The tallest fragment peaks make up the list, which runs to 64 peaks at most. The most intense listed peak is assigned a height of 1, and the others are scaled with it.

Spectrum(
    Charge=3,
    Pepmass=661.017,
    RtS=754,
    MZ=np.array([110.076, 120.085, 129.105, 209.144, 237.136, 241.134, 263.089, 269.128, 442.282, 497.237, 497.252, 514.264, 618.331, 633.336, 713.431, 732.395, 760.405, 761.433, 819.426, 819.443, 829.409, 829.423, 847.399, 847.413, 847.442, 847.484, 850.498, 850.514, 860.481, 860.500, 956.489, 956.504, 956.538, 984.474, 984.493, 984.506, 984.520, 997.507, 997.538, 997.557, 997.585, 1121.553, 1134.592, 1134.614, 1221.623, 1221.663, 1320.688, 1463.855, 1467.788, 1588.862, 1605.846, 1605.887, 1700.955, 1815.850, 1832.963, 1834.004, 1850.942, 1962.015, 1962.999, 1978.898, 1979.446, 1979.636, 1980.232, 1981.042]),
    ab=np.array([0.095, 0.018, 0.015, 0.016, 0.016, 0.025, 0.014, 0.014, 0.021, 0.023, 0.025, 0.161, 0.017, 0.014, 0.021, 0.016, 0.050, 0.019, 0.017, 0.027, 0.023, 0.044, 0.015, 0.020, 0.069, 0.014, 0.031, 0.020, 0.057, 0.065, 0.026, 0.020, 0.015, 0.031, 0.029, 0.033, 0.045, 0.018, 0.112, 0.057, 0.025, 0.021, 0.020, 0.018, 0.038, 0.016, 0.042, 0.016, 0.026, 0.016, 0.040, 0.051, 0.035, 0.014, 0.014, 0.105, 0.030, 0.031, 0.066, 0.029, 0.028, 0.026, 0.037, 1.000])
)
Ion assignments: y2 at 263.089, b2-NH3 at 269.128, b4-NH3 at 497.237, b4 at 514.264, b6 at 760.405, y6 at 761.433, a7 at 819.443, b7-H2O at 829.423, b7 at 847.442, y7 at 860.481, a8 at 956.504, b8 at 984.493, y8 at 997.538, b9 at 1121.553, y9 at 1134.592, y10 at 1221.623, y11 at 1320.688, y12 at 1467.788, b13-NH3 at 1588.862, b13 at 1605.846, b14-H2O at 1700.955, b15 at 1834.004, p at 1981.042
Likeliest peptide: RELDFVSHHVRTKLDE
Estimated confidence: high, 99%
Alternatives: none in contention
Modifications: none; Calculated mass: 1980.0177 Da; Intensity explained: 64%; Protein match: Nucleobindin-1 (NUCB1, Q02818)

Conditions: Derived from Homo sapiens. Recorded for this sample: run type: fraction series; strain: IHW09100; material: HLA-homozygous B lymphoblastoid cells; medium: RPMI with 15% fetal bovine serum and sodium pyruvate; extract: HLA-DQ-bound peptides (SPVL3 antibody affinity eluate); fraction: RP-HPLC fraction 19. These are peptides measured without any protease digest. What were the spectra measured on? TripleTOF 5600.